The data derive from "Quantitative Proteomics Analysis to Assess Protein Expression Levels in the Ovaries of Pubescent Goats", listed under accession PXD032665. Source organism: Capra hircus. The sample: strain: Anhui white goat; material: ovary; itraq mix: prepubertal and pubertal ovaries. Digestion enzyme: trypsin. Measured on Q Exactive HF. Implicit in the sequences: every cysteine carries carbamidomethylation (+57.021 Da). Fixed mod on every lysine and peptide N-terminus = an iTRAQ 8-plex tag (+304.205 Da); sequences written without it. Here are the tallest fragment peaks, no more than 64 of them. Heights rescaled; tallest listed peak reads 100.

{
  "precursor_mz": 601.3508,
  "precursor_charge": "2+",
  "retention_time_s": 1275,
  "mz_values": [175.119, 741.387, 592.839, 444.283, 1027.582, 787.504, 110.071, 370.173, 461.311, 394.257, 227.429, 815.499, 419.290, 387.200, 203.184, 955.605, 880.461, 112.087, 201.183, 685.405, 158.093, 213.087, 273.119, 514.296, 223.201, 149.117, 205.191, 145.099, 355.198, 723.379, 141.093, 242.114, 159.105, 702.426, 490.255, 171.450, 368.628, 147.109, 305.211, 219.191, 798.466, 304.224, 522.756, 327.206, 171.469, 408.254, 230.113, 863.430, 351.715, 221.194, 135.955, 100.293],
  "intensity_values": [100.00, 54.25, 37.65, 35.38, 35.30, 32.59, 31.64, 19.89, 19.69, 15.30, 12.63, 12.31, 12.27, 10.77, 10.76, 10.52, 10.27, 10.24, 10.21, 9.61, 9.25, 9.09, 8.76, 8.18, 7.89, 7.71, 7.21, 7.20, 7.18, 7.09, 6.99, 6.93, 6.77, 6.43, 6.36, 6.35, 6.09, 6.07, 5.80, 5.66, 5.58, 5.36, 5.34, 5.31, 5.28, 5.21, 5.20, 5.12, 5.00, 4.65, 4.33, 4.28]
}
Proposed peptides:
1. RPSGIPDR - 0.80
Neutral mass: 1200.687 Da
Assigned peaks: imm R-NH3 112.087, y1-NH3+ 158.093, y1+ 175.119, int PD 213.087, int PSG 242.114, y2-NH3+ 273.119, tag ion 305.211, b4++ 351.715, int PSGI 355.198, y3-NH3+ 370.173, y3+ 387.200, b5++ 408.254, b1+ 461.311, b7++ 514.296, precursor-NH3++ 592.839, b4-NH3+ 685.405, b4+ 702.426, y7-H2O+ 723.379, y7+ 741.387, a5+ 787.504, b5-NH3+ 798.466, b5+ 815.499, b7+ 1027.582